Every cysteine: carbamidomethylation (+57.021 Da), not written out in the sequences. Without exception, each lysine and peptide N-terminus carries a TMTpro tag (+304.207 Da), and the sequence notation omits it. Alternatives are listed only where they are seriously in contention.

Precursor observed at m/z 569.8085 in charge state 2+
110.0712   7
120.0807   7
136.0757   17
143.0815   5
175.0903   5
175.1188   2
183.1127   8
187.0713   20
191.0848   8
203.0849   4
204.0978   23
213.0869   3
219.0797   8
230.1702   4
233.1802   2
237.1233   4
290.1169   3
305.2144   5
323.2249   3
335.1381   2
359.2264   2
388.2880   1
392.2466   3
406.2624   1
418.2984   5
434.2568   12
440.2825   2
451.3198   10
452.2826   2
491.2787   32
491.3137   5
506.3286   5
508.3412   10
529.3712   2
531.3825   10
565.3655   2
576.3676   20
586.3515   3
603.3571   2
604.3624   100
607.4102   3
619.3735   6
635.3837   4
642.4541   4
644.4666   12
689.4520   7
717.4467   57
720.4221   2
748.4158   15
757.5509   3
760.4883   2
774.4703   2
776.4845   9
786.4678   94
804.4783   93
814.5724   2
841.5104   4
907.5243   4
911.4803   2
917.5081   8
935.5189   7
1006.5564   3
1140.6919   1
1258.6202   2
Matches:
#1 EGLLSMAN - 99%
Modified residues: only the fixed ones
Precursor error: -0.0 ppm
Bonds covered: 7 of 7
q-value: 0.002
Measured neutral mass: 1137.602 Da
Peak labels:
| m/z | ion |
|---|---|
| 204.10 | y2 |
| 335.14 | y3 |
| 434.26 | b1 |
| 491.28 | b2 |
| 604.36 | b3 |
| 717.45 | b4 |
| 804.48 | b5 |
| 935.52 | b6 |
| 1006.56 | b7 |
| 187.07 | y2-NH3 |
| 586.35 | b3-H2O |
| 786.47 | b5-H2O |
| 917.51 | b6-H2O |
| 406.26 | a1 |
| 576.37 | a3 |
| 689.45 | a4 |
| 776.48 | a5 |
| 907.52 | a6 |
| 175.09 | int. MA-CO |
| 191.08 | int. SM-CO |
| 203.08 | int. MA |
| 219.08 | int. SM |
| 290.12 | int. SMA |
| 305.21 | cleaved tag |

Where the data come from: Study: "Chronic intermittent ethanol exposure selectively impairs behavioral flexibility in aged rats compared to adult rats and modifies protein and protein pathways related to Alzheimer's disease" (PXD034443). Sample source (organism): Rattus norvegicus. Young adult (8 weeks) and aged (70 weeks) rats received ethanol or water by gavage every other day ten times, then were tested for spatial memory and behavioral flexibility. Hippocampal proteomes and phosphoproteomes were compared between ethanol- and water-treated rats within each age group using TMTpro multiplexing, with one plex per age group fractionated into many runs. Conditions of this sample: material: hippocampus; time: young adult (8 weeks old at start); tmt mix: ethanol gavage and water gavage rats; fraction: 1. Digestion was done with trypsin. Analysis was carried out on Q Exactive HF.